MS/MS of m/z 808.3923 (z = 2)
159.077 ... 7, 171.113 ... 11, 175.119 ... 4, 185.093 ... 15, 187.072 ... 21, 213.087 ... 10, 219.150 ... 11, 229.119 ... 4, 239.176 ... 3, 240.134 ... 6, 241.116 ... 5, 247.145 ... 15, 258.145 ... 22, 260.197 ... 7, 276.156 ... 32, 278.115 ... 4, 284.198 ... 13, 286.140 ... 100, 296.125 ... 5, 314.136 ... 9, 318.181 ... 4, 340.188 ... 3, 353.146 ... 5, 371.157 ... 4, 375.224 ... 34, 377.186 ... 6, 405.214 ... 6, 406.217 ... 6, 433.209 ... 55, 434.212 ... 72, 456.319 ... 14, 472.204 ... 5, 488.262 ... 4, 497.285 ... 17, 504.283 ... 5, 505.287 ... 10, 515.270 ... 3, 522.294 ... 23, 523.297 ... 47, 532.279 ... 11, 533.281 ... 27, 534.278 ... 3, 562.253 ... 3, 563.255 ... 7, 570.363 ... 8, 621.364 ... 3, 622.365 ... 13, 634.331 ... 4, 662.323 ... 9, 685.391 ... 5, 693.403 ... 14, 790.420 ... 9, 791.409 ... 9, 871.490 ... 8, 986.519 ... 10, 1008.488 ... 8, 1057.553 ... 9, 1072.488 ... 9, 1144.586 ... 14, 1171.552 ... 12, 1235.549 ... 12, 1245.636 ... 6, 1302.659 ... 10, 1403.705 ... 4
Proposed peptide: DPTGTSADSVDNPVIK
Certainty: 99%
Precursor error: -2.3 ppm
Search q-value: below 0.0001
Order not fixed by the main ion series: D1-P2, S9-V10, P13-V14, I15-K16
Peaks accounted for: 260.197: y2; 456.319: y4; 570.363: y5; 685.391: y6; 871.490: y8; 986.519: y9; 1057.553: y10; 1144.586: y11; 1245.636: y12; 1302.659: y13; 1403.705: y14; 213.087: b2; 314.136: b3; 371.157: b4; 472.204: b5; 296.125: b3-H2O; 353.146: b4-H2O; 185.093: a2; 286.140: a3

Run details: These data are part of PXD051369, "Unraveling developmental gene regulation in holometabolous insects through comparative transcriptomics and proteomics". The material is from Bombyx mori. Sample conditions: material: whole animal; time: pupa, day 3 post-pupation; stage: pupa. The protease here was trypsin. Acquisition details: instrument Orbitrap Exploris 480, fragmentation HCD.